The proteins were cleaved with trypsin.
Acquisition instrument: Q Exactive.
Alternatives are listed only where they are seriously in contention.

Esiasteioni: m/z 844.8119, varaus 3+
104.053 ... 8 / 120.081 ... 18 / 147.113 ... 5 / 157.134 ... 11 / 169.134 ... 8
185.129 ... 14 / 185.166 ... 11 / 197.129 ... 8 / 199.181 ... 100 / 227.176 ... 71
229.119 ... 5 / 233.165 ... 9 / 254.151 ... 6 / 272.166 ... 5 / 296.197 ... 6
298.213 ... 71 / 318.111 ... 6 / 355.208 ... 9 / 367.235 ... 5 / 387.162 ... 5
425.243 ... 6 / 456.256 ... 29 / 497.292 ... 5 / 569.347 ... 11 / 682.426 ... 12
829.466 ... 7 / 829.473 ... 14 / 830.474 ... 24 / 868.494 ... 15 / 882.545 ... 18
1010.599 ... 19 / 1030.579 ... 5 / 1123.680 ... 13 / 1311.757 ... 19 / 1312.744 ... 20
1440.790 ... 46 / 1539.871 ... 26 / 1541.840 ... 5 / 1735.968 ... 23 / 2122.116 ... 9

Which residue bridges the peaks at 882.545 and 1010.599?
The distance between the peaks is 128.054, which fits the residue mass of glutamine (Q), 128.059.

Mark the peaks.
104.05 is imm M; 147.11 is y1; 157.13 is internal IA-CO; 169.13 is internal PV-CO; 185.13 is internal IA; 197.13 is internal PV; 199.18 is a2; 227.18 is b2; 229.12 is internal VE; 296.20 is internal PVV; 298.21 is b3; 318.11 is internal EGM; 355.21 is y3; 387.16 is internal SANN; 425.24 is internal PVVE; 456.26 is y4; 497.29 is y9-NH3^2+; 569.35 is y5; 682.43 is y6; 868.49 is y16^2+; 882.55 is y8; 1010.60 is y9; 1123.68 is y10; 1311.76 is y12; 1440.79 is y13; 1539.87 is y14; 1735.97 is y16; 2122.12 is y20

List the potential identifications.
* IIALSANNPVVEGMIQSLLITHAK | 0.99